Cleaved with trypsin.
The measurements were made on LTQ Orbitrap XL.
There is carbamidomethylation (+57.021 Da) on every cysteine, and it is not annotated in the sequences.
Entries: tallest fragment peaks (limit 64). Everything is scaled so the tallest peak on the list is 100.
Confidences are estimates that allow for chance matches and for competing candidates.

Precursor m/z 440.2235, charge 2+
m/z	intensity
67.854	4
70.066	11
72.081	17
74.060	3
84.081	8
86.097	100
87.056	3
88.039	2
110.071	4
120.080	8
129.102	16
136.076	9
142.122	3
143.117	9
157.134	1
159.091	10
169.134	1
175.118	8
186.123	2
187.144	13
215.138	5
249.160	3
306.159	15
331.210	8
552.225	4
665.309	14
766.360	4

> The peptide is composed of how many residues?
Its length is 7 residues.

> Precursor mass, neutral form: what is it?
By the relation M = (m/z − 1.00728) × 2, M is 878.432 Da.

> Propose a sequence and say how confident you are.
LTLMDMR 0.99

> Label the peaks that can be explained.
immonium T (74.060) | immonium L/I (86.097) | immonium D (88.039) | y1 (175.118) | a2 (187.144) | b2 (215.138) | y2 (306.159) | y4 (552.225) | y5 (665.309) | y6 (766.360)